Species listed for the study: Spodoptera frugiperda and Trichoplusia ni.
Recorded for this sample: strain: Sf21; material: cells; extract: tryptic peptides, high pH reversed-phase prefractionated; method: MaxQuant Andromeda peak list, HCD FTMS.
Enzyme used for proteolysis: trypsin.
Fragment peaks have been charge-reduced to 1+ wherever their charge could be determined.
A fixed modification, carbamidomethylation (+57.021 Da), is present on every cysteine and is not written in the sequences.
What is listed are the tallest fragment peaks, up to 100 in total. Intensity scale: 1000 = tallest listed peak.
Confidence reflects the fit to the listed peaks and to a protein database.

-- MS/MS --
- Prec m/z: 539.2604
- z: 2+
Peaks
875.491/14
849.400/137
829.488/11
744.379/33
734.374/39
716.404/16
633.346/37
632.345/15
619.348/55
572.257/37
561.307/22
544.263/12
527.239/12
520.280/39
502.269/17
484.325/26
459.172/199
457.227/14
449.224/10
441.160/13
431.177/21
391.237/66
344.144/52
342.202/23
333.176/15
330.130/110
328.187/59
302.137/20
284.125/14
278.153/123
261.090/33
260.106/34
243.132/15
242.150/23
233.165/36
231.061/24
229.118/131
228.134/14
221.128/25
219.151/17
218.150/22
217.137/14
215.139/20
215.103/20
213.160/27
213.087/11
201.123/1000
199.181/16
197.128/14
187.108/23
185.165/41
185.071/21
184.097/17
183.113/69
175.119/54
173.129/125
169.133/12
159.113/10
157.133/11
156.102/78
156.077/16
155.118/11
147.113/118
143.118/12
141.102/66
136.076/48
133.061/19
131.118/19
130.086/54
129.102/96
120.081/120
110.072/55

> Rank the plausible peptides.
DIDDVEIMK, firm

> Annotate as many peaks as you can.
147.113	y1
278.153	y2
391.237	y3
520.280	y4
619.348	y5
734.374	y6
849.400	y7
229.118	b2
344.144	b3
459.172	b4
129.102	y1-H2O
130.086	y1-NH3
502.269	y4-H2O
441.160	b4-H2O
201.123	a2
431.177	a4
187.108	DV-CO internal
215.103	DV internal
215.139	EI-CO internal
231.061	DD internal
243.132	EI internal
330.130	DDV internal
342.202	VEI internal
457.227	DVEI internal